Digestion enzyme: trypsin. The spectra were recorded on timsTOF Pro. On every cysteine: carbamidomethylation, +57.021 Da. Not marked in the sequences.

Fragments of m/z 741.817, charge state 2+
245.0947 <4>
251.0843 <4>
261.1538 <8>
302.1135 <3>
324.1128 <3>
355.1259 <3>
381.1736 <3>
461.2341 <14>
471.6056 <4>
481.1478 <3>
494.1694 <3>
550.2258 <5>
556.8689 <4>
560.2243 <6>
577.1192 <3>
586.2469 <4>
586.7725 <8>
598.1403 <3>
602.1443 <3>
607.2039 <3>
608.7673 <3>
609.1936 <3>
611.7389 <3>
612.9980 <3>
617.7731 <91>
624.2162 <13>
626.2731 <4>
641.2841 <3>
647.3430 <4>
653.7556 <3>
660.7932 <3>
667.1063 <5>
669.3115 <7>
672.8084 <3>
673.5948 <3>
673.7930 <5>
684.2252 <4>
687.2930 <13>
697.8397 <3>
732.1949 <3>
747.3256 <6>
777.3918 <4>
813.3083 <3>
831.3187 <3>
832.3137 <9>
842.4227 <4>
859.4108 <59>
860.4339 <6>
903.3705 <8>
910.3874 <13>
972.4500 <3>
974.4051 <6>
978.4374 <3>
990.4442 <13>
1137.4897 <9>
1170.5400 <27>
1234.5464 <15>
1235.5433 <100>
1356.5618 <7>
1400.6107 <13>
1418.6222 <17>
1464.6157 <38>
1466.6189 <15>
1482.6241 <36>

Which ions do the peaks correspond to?
- 261.1538: y2
- 461.2341: y4
- 608.7673: y11-H2O++
- 617.7731: y11++
- 624.2162: b5
- 647.3430: y6
- 859.4108: y8
- 972.4500: y9-H2O
- 990.4442: y9
- 1137.4897: y10
- 1170.5400: y11-CH4SO
- 1234.5464: y11
- 1482.6241: precursor

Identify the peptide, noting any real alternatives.
#1 M[Oxidation]TPM[Oxidation]MPDSVEANK - 98%